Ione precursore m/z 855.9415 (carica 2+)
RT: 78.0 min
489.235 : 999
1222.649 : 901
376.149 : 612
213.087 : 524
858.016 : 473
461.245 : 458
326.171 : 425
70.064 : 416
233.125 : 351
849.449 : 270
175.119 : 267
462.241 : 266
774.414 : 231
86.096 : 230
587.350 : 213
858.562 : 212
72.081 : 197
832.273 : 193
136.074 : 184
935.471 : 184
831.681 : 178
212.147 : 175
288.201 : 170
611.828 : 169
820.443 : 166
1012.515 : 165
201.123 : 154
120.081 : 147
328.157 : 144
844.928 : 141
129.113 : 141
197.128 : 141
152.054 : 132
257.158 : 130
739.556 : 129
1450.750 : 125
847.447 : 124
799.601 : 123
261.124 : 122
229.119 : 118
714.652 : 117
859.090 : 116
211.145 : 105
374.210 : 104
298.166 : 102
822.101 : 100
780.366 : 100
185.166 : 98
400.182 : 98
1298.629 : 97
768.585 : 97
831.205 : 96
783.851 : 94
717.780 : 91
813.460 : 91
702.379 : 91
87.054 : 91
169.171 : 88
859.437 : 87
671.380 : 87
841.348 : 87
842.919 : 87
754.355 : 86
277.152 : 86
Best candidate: YPDLPLYFDLGELR 0.99
Calculated mass: 1709.8665 Da
Backbone bonds with an ion: 10 of 13
Protein match: ATP phosphoribosyltransferase regulatory subunit (hisZ, A0ABR6V2Q8)
Measured neutral mass: 1709.868 Da
Matched peaks: y1 at 175.119, y2 at 288.201, y5 at 587.350, y6 at 702.379, y7 at 849.449, y8 at 1012.515, y10 at 1222.649, y10²⁺ at 611.828, y12 at 1450.750, y13²⁺ at 774.414, b2 at 261.124, b3 at 376.149, b4 at 489.235, DL-CO internal at 201.123, LP internal at 211.145, PD internal at 213.087, DL internal at 229.119, PDL internal at 326.171, PLY internal at 374.210, immonium P at 70.064, immonium L/I at 86.096, immonium F at 120.081, immonium R at 129.113, immonium Y at 136.074

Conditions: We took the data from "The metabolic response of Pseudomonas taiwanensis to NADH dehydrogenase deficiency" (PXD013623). The sample comes from Pseudomonas taiwanensis. Sample conditions: strain: VLB120; material: cells. Digestion was done with trypsin. Run on 6550 iFunnel Q-TOF LC/MS.